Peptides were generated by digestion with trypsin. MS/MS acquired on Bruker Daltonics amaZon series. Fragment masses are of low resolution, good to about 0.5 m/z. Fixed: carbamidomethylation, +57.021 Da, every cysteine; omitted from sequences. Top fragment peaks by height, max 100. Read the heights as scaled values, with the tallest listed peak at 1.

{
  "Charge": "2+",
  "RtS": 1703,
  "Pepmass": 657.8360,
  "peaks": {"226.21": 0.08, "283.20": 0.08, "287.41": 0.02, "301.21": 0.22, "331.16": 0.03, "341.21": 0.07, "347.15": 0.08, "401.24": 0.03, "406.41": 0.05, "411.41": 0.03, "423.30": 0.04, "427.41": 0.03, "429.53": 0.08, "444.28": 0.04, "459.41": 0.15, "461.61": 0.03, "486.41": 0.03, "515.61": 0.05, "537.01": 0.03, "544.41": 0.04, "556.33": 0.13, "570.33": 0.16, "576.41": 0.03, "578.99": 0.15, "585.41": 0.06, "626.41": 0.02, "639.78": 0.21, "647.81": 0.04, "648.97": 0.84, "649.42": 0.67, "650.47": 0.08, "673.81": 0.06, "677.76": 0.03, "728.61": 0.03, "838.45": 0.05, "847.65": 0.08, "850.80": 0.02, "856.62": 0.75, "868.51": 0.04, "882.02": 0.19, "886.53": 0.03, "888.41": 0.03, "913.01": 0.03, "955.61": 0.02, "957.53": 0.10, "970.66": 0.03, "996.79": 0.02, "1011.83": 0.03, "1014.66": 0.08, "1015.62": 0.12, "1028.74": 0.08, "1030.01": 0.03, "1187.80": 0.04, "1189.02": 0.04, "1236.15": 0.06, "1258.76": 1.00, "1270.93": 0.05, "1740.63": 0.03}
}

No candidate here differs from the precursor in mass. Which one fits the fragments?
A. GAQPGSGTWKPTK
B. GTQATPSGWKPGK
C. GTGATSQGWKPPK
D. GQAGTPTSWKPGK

B, peptide GTQATPSGWKPGK. A count of matched b and y ions gives 2 for A, 11 for B, 4 for C and 5 for D.

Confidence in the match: 99%
Interpreted peaks:
m/z 301.21: y3
m/z 429.53: y4
m/z 856.62: y8
m/z 957.53: y9
m/z 1028.74: y10
m/z 578.99: y11++
m/z 287.41: b3
m/z 459.41: b5
m/z 556.33: b6
m/z 886.53: b9
m/z 1014.66: b10
m/z 283.20: y3-H2O
m/z 411.41: y4-H2O
m/z 838.45: y8-H2O
m/z 341.21: b4-NH3
m/z 626.41: b7-NH3
m/z 868.51: b9-H2O
m/z 996.79: b10-H2O
m/z 648.97: prec-H2O++